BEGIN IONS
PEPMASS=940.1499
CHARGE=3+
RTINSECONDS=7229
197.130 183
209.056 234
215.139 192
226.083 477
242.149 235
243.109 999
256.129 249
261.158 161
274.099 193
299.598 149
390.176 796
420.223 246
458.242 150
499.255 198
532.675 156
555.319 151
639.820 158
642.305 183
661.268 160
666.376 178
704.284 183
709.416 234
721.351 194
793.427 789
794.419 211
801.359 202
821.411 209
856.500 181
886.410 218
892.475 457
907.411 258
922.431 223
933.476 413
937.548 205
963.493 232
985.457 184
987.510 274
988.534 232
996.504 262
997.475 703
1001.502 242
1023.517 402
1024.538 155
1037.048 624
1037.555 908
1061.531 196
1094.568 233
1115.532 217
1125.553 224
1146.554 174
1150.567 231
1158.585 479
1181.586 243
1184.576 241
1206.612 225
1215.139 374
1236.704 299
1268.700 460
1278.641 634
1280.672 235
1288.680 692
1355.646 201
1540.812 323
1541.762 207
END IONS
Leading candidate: NQFIQDVRPIQSNPGTMVGEAFTLR
Confidence: 0.99
Modifications: none
Calculated monoisotopic mass: 2817.4232 Da
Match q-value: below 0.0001
Protein match: Dimethylmenaquinone methyltransferase-like protein (Rmet_5272, Q1LCJ5)
Position in protein: 31-55
Taxon: Cupriavidus metallidurans
Stretches of unproven order: N1-Q2, P9-N13, G15-T16, G19-R25
What each peak is: 793.427 y(7); 892.475 y(8); 1023.517 y(9); 1181.586 y(11); 1278.641 y(12); 639.820 y(12)^2; 987.510 y(18)^2; 1037.048 y(19)^2; 1094.568 y(20)^2; 1158.585 y(21)^2; 1215.139 y(22)^2; 1288.680 y(23)^2; 243.109 b(2); 390.176 b(3); 1001.502 b(8); 1540.812 b(13); 226.083 b(2)-17; 1206.612 b(22)-18^2; 197.130 internal TL-18; 215.139 internal TL; 242.149 internal IQ; 256.129 internal PGT; 261.158 internal FI; 1037.555 y(19)^2 M+1

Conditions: Sample source (organism): Cupriavidus metallidurans CH34. Sample details: medium: Tris-buffered mineral salt medium with sodium gluconate. Protease for the digest: trypsin. The measurements used Orbitrap Exploris 480 as the mass spectrometer and HCD for fragmentation.